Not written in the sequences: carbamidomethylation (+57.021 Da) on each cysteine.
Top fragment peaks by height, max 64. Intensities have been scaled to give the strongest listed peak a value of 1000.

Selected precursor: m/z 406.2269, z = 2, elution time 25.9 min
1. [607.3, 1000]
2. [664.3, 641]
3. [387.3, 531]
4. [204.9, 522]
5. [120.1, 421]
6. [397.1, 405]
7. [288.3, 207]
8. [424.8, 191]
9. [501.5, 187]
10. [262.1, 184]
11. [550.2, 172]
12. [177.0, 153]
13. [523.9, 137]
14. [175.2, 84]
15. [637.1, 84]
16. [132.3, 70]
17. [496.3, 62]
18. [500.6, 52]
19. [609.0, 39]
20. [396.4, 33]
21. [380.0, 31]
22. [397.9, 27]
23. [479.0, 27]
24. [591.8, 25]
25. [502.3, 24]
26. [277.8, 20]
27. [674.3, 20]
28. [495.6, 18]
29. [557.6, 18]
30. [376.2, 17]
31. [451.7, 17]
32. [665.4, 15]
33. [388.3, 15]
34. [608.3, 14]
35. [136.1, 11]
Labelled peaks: y1 = 175.2; a2 = 177.0; b2 = 204.9; b3 = 262.1; y2 = 288.3; y3 = 387.3; y3 13C = 388.3; prec-H2O²⁺ = 397.1; a5 = 496.3; b5 = 523.9; y4 = 550.2; y5 = 607.3; y5 13C = 608.3; b6 = 637.1; y6 = 664.3; y6 13C = 665.4
Matches:
1. FGGYVLR	high
Mods: none
Calculated monoisotopic mass: 810.4388 Da
Precursor error: +0.5 ppm
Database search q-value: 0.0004
Protein match: Phosphoglucosamine mutase (glmM, A0A2T5INY0)
Protein positions: 29-35
Protein's organism: Trichococcus patagoniensis
Observed mass: 810.439 Da

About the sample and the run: Species: Trichococcus patagoniensis. Experimental condition: strain: DSM 18806T; material: cells; treatment: growth at 30 °C; extract: French press lysate, in-gel tryptic digest; fraction: gel slice b. Proteins were cut into peptides with trypsin. Instrument and fragmentation method: LTQ Orbitrap, CID. Fragment m/z values are accurate only to about 0.5.